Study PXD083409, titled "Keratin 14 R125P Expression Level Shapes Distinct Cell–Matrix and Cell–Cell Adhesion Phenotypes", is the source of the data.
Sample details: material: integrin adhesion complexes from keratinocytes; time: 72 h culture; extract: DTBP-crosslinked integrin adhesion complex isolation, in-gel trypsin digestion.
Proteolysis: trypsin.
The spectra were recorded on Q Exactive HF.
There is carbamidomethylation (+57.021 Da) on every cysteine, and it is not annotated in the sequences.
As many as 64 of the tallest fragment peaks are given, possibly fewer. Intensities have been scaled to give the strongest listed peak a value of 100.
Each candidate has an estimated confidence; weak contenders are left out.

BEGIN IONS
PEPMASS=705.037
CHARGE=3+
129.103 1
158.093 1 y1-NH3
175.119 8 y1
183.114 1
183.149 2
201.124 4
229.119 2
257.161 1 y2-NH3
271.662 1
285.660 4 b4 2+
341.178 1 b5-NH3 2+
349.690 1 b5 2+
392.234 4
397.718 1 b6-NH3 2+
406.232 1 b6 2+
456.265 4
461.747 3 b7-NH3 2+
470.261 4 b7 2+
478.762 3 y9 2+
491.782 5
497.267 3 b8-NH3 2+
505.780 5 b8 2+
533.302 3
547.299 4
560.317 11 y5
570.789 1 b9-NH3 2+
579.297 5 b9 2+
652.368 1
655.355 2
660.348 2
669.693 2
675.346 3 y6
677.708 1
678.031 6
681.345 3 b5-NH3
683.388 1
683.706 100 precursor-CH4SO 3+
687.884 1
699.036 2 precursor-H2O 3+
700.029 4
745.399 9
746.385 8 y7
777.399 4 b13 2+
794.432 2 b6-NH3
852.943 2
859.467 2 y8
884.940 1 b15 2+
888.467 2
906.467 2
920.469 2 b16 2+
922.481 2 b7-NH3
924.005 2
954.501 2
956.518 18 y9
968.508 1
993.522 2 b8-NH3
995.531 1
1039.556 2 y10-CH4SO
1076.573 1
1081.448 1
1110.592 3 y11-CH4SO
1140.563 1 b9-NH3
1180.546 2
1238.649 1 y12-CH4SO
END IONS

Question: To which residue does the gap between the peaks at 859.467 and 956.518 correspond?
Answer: Difference 97.051, in line with proline (P) (residue mass 97.053).

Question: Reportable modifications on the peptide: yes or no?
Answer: Yes, modified as follows: oxidation on M9.

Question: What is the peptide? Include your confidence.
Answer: RRQEQIQAM(ox)PLADSQAVR, confident

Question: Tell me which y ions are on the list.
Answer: y1, y5, y6, y7, y8 and y9.